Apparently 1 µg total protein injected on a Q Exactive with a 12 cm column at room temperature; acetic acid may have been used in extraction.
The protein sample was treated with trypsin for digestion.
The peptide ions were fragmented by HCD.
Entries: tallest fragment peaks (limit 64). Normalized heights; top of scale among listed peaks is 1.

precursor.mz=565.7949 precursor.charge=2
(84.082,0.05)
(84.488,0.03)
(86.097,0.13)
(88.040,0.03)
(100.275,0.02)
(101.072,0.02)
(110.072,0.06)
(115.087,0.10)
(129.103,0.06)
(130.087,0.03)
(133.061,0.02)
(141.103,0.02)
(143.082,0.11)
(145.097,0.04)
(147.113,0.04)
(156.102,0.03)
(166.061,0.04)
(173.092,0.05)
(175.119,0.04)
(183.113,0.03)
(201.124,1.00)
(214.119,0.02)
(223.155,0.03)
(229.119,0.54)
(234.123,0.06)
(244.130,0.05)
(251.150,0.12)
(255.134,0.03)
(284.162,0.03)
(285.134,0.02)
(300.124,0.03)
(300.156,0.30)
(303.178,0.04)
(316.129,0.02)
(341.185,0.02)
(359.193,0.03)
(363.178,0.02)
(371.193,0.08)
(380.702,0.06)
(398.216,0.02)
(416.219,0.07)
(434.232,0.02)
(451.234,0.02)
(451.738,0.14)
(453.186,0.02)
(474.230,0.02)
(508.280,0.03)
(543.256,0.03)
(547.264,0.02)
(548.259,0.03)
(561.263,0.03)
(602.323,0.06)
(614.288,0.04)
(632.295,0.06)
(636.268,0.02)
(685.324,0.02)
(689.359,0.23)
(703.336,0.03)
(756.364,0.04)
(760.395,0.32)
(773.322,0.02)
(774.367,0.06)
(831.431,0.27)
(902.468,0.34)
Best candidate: DIAAASSRPDK, almost certain, 99%
Chemical formula: C46H79N15O18 | Calculated mass: 1129.5728 Da | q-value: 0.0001 | Observed mass: 1129.575 Da | Residues whose order the peaks leave open: S7-R8, P9-D10
Peak labels: immonium K-NH3 (84.08), immonium L/I (86.10), a_1 (88.04), int. AA-CO (115.09), y_1-H2O (129.10), y_1-NH3 (130.09), int. AA (143.08), y_1 (147.11), a_2 (201.12), int. AAA (214.12), b_2 (229.12), y_2-H2O (244.13), b_3 (300.16), y_3-H2O (341.19), y_3 (359.19), b_4 (371.19), y_7²⁺ (380.70), y_8²⁺ (416.22), y_9²⁺ (451.74), y_10²⁺ (508.28), y_5 (602.32), y_6 (689.36), y_7 (760.40), y_8 (831.43), y_9 (902.47)